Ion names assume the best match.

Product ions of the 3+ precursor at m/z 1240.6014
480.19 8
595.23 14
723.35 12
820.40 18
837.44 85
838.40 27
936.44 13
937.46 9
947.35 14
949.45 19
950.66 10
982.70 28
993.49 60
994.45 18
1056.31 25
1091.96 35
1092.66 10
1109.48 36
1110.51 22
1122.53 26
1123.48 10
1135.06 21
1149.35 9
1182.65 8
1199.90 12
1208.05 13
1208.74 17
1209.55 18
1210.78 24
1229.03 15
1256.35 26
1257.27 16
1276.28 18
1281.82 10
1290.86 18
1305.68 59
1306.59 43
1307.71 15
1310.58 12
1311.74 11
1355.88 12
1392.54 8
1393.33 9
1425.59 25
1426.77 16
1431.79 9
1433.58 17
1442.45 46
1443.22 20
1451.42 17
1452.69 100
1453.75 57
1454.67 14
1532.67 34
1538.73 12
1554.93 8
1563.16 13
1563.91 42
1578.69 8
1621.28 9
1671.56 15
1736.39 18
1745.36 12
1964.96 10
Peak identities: y4 480.19, y5 595.23, y6 723.35, y7 837.44, y8 936.44, y9 993.49, y10 1122.53, y11 1209.55, y12 1310.58, y13 1425.59, y14 1538.73, y22(2+) 1208.05, b5 820.40, b6 949.45, b7 1109.48, b9 1305.68, b10 1452.69, b15(2+) 982.70, b16(2+) 1056.31, b17(2+) 1091.96, b20(2+) 1256.35, b23(2+) 1392.54, b24(2+) 1442.45, b26(2+) 1563.16, b28(2+) 1671.56, b21-18(2+) 1290.86, y7 isotope 838.40, y8 isotope 937.46, y9 isotope 994.45, b7 isotope 1110.51, y10 isotope 1123.48, b9 isotope 1306.59, y12 isotope 1311.74, y13 isotope 1426.77, b10 isotope 1453.75
Putative IDs:
#1 (+229.16)-C(+57.02)YGPLEC(+57.02)PVFPTELAFALDTSEGVNQDTFGR - very strong, 99%
Mods: a TMT 6/10/11-plex tag on the N-terminus, carbamidomethylation on C1 and carbamidomethylation on C7
Formula: C162[13C]4H248N39[15N]O53S2
Calculated mass: 3718.7486 Da
Precursor error: +9.1 ppm
Share of listed intensity explained: 69%
Bonds covered: 19 of 30
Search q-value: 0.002
Protein: Collagen alpha-3(VI) chain (COL6A3, P12111)
Species: Homo sapiens
Specificity: one end was not made by the enzyme
Order not fixed by the main ion series: C1-L5, P8-V9, P11-A15, F29-R31

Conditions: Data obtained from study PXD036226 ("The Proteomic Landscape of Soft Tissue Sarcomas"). The analysed material came from Homo sapiens. The sample: material: formalin-fixed paraffin-embedded tumour tissue; clinical group: soft tissue sarcoma; mixed: 10 sarcoma patient samples plus pooled reference; fraction: high-pH fraction 04. The proteins had been digested by trypsin. The peptide ions were fragmented by CID; the mass spectrometer was Orbitrap Fusion Lumos. Fragments were measured at unit resolution, so match them within 0.5 m/z.